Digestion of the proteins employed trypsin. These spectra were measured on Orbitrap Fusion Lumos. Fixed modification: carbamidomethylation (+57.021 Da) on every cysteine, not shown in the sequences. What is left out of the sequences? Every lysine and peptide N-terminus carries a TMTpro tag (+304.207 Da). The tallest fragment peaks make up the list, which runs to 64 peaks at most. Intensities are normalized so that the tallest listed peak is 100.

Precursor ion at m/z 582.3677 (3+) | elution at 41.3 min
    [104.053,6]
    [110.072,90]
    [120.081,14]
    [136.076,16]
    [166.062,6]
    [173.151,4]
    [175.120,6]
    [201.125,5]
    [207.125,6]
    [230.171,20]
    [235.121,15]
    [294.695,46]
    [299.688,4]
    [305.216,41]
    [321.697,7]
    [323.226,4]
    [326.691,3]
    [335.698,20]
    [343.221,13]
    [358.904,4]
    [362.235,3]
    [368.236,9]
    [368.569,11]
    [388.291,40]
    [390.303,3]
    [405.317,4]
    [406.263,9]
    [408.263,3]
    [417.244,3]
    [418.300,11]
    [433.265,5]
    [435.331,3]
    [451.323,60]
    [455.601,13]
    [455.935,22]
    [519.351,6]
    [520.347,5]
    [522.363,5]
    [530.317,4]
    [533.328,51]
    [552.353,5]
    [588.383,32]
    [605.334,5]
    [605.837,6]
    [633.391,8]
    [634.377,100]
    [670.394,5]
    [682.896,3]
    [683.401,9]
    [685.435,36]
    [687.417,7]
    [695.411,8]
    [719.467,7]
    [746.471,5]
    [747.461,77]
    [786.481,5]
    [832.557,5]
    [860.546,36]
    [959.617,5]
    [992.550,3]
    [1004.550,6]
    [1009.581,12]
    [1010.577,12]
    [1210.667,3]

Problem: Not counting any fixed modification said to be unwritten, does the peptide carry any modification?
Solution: Negative.

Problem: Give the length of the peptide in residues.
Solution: A total of 10 residues.

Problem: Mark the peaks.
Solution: y1 (451.323), y2 (588.383), y2^2 (294.695), y3 (685.435), y3^2 (343.221), y4 (786.481), b1 (406.263), b2 (519.351), b3 (634.377), b4 (747.461), b5 (860.546), b6 (959.617), a4 (719.467), a5 (832.557), int(VT) (201.125), int(PH-28) (207.125), int(PH) (235.121), imm H (110.072), intact tag (305.216)

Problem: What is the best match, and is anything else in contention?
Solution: TLDLLVTPHK (confident, 99%)